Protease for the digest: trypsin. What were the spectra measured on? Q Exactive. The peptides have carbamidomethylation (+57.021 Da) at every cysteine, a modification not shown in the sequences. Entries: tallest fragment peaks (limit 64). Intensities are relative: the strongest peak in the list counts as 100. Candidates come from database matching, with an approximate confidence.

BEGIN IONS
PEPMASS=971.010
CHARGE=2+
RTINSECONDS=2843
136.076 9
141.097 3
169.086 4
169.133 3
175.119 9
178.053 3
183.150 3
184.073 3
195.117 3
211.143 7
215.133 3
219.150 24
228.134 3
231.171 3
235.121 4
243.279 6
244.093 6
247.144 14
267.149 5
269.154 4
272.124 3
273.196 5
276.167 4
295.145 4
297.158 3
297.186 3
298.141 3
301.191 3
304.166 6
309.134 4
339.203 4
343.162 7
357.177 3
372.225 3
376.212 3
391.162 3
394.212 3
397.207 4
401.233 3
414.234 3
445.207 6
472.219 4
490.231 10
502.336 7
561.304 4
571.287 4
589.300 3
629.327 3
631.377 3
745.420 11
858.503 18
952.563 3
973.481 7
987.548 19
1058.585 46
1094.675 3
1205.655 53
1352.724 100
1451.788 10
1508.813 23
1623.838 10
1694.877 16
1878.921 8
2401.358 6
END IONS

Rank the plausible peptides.
FVADGVFFAELNELLTR
Chance of being right: 99%

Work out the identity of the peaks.
175.12 (y1), 276.17 (y2), 502.34 (y4), 631.38 (y5), 745.42 (y6), 858.50 (y7), 987.55 (y8), 1058.59 (y9), 1205.66 (y10), 1352.72 (y11), 1451.79 (y12), 1508.81 (y13), 1623.84 (y14), 1694.88 (y15), 247.14 (b2), 490.23 (b5), 589.30 (b6), 372.23 (y3-NH3), 472.22 (b5-H2O), 571.29 (b6-H2O), 219.15 (a2), 561.30 (a6), 228.13 (internal LN), 244.09 (internal NE), 267.15 (internal FF-CO), 272.12 (internal DGV), 295.15 (internal FF), 304.17 (internal GVF), 343.16 (internal VADG), 357.18 (internal ELN), 394.21 (internal VFF)